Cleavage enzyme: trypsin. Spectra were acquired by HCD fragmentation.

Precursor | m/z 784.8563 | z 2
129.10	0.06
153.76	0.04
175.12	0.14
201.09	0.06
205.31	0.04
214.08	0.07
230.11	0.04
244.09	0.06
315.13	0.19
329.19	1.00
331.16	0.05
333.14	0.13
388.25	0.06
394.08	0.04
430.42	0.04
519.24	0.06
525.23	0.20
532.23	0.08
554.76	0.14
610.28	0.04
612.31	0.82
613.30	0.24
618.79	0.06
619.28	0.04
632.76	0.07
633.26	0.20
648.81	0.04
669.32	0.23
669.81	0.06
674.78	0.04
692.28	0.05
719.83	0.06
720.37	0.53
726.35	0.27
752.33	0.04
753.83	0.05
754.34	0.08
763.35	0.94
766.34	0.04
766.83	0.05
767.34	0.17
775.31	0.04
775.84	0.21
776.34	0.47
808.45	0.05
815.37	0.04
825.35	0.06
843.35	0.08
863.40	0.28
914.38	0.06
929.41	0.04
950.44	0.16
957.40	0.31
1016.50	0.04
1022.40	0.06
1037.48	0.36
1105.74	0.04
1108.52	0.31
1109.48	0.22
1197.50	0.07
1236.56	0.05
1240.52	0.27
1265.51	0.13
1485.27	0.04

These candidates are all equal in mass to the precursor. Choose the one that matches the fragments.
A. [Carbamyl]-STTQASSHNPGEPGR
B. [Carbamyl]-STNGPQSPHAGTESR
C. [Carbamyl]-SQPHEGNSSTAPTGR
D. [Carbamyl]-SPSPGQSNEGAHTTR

A fits best. In terms of matched b and y ions, the counts are 20 for A, 3 for B, 2 for C and 3 for D.

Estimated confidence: confident
Peak annotations:
175.12,y1
214.08,b2-H2O
230.11,int TQ
315.13,b3-H2O
329.19,y3
331.16,int TTQ
333.14,b3
519.24,y10 2+
532.23,b5
554.76,y11 2+
610.28,y12-NH3 2+
612.31,y6
618.79,y12 2+
619.28,b6
669.32,y13 2+
719.83,y14 2+
726.35,y7
775.84,p-H2O 2+
776.34,p-NH3 2+
825.35,b8-H2O
843.35,b8
863.40,y8
929.41,a9
950.44,y9
957.40,b9
1037.48,y10
1108.52,y11
1236.56,y12
1240.52,b12